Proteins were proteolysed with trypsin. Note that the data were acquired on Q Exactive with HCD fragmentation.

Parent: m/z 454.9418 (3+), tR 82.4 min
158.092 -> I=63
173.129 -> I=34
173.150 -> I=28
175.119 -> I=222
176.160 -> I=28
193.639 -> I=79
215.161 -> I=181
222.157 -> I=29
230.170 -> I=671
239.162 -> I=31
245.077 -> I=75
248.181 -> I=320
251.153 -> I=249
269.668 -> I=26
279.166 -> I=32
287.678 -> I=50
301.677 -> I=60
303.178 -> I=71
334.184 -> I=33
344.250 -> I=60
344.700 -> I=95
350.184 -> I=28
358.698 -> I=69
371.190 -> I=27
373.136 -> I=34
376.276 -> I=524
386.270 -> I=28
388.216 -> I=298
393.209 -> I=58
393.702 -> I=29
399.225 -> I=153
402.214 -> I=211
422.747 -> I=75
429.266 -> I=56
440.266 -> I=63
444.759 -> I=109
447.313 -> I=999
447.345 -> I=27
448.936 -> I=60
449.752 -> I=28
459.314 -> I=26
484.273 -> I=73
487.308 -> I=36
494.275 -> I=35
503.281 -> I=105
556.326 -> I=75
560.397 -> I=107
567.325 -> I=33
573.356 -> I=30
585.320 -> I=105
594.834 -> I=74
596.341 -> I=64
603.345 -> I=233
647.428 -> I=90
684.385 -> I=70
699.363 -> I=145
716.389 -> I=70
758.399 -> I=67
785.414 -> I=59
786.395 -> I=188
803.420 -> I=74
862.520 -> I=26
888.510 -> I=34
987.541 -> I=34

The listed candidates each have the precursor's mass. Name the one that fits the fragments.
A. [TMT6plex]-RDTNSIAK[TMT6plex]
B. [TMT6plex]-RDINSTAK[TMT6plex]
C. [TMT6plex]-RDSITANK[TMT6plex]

The answer is [TMT6plex]-RDTNSIAK[TMT6plex], option A.

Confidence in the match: 99%
Annotated peaks:
* 193.639 = b1++
* 230.170 = cleaved tag
* 251.153 = b2++
* 301.677 = b3++
* 350.184 = b4-NH3++
* 358.698 = b4++
* 376.276 = y1
* 386.270 = b1
* 393.209 = b5-H2O++
* 393.702 = b5-NH3++
* 402.214 = b5++
* 447.313 = y2
* 448.936 = parent-H2O+++
* 449.752 = b6-H2O++
* 484.273 = b2-NH3
* 494.275 = b7++
* 560.397 = y3
* 585.320 = b3-NH3
* 647.428 = y4
* 699.363 = b4-NH3
* 716.389 = b4
* 785.414 = b5-H2O
* 786.395 = b5-NH3
* 803.420 = b5
* 862.520 = y6
* 987.541 = b7